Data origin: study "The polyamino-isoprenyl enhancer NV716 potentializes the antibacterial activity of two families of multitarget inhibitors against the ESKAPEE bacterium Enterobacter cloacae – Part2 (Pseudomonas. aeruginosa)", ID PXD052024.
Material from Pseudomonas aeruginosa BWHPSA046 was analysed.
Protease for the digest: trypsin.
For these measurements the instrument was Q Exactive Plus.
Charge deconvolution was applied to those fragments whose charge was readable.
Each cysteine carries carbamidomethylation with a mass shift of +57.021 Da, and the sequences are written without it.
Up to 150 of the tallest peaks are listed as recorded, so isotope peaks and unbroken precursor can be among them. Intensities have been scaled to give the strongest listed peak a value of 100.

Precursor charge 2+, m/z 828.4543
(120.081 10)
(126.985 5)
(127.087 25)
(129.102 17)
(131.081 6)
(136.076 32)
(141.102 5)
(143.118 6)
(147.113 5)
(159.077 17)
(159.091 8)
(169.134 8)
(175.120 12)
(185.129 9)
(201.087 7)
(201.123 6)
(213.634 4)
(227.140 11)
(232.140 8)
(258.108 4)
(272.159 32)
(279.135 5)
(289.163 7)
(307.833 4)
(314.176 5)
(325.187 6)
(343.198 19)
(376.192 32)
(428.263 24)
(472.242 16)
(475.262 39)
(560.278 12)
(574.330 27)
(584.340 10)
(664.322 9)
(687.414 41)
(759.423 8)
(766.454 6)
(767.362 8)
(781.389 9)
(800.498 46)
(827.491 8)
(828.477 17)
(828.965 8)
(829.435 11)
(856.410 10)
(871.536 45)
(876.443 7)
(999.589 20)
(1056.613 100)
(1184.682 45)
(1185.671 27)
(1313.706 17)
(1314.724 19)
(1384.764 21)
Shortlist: {"SALAEQGQALLVVSGGR": "secure"}
Mods: none
Formula: C70H122N22O24
Calculated mass: 1654.9002 Da
Mass error: -3.7 ppm
Backbone bonds with an ion: 15 of 16
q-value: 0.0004
Species: Pseudomonas aeruginosa
Observed mass: 1654.894 Da
Peak annotations:
a2+: 131.08
b2+: 159.08
y1+: 175.12
internal-AL: 185.13
internal-AE: 201.09
y2+: 232.14
internal-EQ: 258.11
b3+: 272.16
y3+: 289.16
b4-H2O+: 325.19
b4+: 343.20
y4+: 376.19
b5+: 472.24
y5+: 475.26
y6+: 574.33
y7+: 687.41
b8-H2O+: 767.36
y8+: 800.50
b9+: 856.41
y9+: 871.54
y10+: 999.59
y11+: 1056.61
y12+: 1184.68
y13+: 1313.71
y14+: 1384.76